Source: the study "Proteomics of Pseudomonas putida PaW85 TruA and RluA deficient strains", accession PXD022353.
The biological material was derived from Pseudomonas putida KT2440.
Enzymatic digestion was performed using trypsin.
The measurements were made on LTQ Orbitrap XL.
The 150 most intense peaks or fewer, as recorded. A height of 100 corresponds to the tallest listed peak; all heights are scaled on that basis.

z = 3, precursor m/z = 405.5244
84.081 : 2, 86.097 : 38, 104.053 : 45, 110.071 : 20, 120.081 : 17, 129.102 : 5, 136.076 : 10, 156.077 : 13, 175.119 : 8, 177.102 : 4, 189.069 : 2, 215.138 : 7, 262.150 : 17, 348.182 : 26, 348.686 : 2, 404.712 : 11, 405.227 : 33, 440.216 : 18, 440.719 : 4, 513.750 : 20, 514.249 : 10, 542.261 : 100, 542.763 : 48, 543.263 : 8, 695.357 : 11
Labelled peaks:
  175.119 y1 +R
  262.150 y2 +S
  440.216 y8(2+)
  513.750 y9(2+) +F
  542.261 y10(2+) +G
  189.069 b2 +MG
  104.053 imm. M
  120.081 imm. F
  440.719 y8(2+) isotope
  514.249 y9(2+) isotope
  542.763 y10(2+) isotope
  543.263 y10(2+) 2nd isotope
Potential peptides:
#1 MGFGSTRSESR (confidence 99%)
Calculated monoisotopic mass: 1213.5510 Da | Error: +0.3 ppm | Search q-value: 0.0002 | Residues the ladder does not order: G4-E9